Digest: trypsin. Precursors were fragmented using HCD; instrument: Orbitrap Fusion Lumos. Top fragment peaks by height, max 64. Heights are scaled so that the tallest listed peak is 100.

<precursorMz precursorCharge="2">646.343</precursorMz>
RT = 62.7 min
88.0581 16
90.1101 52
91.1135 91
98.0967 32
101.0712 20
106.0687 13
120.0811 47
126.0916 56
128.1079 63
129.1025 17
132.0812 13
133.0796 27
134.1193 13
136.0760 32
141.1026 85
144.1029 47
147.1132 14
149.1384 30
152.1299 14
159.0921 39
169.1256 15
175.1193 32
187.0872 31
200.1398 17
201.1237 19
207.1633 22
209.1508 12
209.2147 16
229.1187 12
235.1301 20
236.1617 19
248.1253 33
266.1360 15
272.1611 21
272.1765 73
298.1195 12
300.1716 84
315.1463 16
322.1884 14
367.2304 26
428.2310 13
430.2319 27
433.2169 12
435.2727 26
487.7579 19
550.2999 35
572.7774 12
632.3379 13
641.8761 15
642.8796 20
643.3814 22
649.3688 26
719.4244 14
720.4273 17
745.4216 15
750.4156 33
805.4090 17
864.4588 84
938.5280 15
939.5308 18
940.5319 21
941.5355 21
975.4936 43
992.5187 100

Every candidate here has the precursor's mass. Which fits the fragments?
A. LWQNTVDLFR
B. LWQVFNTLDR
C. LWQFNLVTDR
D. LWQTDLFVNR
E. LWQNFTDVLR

A (LWQNTVDLFR). Per candidate, the matched b and y ions number 10 for A, 5 for B, 5 for C, 5 for D and 6 for E.

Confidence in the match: very strong
Peak assignments: 101.0712 imm(Q), 120.0811 imm(F), 159.0921 imm(W), 175.1193 y_1, 272.1765 a_2, 300.1716 b_2, 322.1884 y_2, 428.2310 b_3, 435.2727 y_3, 487.7579 y_8-H2O²⁺, 550.2999 y_4, 632.3379 y_5-NH3, 649.3688 y_5, 750.4156 y_6, 864.4588 y_7, 975.4936 y_8-NH3, 992.5187 y_8